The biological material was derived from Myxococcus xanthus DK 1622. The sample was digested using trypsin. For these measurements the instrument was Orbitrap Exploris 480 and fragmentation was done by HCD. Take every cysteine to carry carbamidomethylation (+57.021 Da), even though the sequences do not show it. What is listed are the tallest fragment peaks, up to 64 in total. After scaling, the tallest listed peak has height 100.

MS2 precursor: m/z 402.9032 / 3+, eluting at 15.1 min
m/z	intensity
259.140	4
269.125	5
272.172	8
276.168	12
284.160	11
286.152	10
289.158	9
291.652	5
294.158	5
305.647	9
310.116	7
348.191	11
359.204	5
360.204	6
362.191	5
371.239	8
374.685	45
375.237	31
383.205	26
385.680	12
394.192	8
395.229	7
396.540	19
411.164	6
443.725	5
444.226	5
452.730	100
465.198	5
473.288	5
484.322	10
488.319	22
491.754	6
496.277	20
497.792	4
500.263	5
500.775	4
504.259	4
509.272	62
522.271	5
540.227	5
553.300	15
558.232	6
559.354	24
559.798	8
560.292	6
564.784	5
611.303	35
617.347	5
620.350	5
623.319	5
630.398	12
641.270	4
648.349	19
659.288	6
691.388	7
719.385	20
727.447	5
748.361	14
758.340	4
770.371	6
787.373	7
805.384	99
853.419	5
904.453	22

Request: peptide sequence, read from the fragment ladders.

The precursor at m/z 402.9032, charge 3+, has a neutral mass of 1205.688 Da.

y series, read from the C-terminus, starting from water plus a proton (19.018):
y2 276.168: +257.150 = maybe E + K, or R + T; order not shown
y3 375.237: +99.069 = V
y4 488.319: +113.082 = L/I
y5 559.354: +71.035 = A
y6 630.398: +71.044 = A
y7 727.447: +97.049 = P
From the last y ion to the intact peptide (MH+): 479.25 = a gap that this step does not resolve

For the b series, read from the N-terminus and start from a proton (1.007):
b2 286.152: +285.145 = maybe E + R, or V + W; order not shown
b3 383.205: +97.053 = P
b? 648.349: +265.144 = maybe H + K; order not shown
b? 719.385: +71.036 = A

From b 383.205, y 727.447 and the neutral mass: 97.05 = P

From these steps alone: [285.145 Da]PPPAALV[257.150 Da]. L stands for leucine or isoleucine, which have the same mass.

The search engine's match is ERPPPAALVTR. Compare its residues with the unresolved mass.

285.145: ER, 285.144 by calculation
257.150: TR, 257.149 by calculation
Total: 1205.688 Da calculated, 1205.688 Da from the precursor.

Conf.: secure, 99%
Matched peaks:
259.14,y2-NH3
269.13,b2-NH3
276.17,y2
286.15,b2
289.16,b5²⁺
375.24,y3
383.21,b3
488.32,y4
559.35,y5
560.29,b5-NH3
620.35,a6
630.40,y6
648.35,b6
691.39,a7
719.39,b7
727.45,y7
Looks chimeric with: STLVGHDTFTK/3 at m/z 402.54, with y3 395.23, y4 496.28, y5 611.30, y6 748.36, y7 805.38, y8 904.45